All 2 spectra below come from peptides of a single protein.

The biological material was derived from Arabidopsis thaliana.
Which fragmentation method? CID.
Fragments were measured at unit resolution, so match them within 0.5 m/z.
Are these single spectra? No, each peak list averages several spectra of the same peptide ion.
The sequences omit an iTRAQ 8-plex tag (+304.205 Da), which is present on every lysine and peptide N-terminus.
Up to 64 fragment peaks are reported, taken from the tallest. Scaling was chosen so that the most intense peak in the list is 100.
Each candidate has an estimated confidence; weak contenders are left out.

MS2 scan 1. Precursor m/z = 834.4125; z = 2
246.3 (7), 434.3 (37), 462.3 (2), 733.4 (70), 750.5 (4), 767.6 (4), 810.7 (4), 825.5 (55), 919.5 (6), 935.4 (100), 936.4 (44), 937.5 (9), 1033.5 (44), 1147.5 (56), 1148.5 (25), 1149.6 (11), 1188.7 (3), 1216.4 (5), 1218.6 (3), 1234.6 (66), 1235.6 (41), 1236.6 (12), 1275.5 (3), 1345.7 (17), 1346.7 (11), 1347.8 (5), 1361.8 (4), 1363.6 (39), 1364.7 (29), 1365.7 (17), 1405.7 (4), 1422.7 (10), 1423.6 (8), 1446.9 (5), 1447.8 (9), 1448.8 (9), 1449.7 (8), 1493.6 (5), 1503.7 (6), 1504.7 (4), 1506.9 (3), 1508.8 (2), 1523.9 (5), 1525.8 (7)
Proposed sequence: ESPDWSSLSEAR
Match confidence: very strong
Labelled peaks:
935.4,y8
733.4,b4
1234.6,y11
1147.5,y10
825.5,parent-H2O++
1033.5,y9-NH3
936.4,y8 13C
1235.6,y11 13C
434.3,b1
1148.5,y10 13C
1422.7,b10
1423.6,b10 13C
246.3,y2
919.5,b5
1216.4,y11-H2O
1493.6,b11
1405.7,b10-NH3
1275.5,b9-H2O
1188.7,b8-H2O
462.3,y4

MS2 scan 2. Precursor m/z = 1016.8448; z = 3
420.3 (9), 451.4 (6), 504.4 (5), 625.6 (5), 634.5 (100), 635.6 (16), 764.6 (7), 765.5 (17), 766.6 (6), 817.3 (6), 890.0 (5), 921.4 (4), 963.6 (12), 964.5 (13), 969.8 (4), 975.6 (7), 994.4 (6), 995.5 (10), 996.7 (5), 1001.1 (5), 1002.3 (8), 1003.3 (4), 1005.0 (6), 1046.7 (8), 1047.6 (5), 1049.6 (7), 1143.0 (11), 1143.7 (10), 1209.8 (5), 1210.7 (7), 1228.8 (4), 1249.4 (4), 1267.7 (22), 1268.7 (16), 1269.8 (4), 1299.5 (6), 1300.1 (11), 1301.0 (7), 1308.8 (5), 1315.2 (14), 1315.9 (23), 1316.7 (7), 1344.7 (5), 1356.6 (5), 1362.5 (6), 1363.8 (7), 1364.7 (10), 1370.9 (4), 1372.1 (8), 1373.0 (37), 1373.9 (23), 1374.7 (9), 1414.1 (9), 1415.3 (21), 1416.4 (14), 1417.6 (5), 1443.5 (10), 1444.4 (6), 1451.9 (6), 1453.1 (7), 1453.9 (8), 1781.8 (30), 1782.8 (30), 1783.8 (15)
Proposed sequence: DSSGNPIAYFYFDPYSRPSEK
Match confidence: very strong
Labelled peaks:
634.5,y8++
1781.8,b13
1782.8,b13 13C
1267.7,y8
765.5,y10++ or b5
1268.7,y8 13C
1315.2,y20++
1143.0,y16++ or b17++
1364.7,y9-H2O
420.3,b1
1046.7,b8
1002.3,y13++
975.6,b7
764.6,y4
451.4,y1
1299.5,b20++
1209.8,b9
1047.6,b8 13C
1356.6,b10
504.4,y6++

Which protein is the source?
Organellar oligopeptidase A, chloroplastic/mitochondrial (OOP, Q94AM1).

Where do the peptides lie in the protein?
ESPDWSSLSEAR (209-220), DSSGNPIAYFYFDPYSRPSEK (496-516).

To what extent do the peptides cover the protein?
The coverage comes to 33 of 791 residues, or 4%.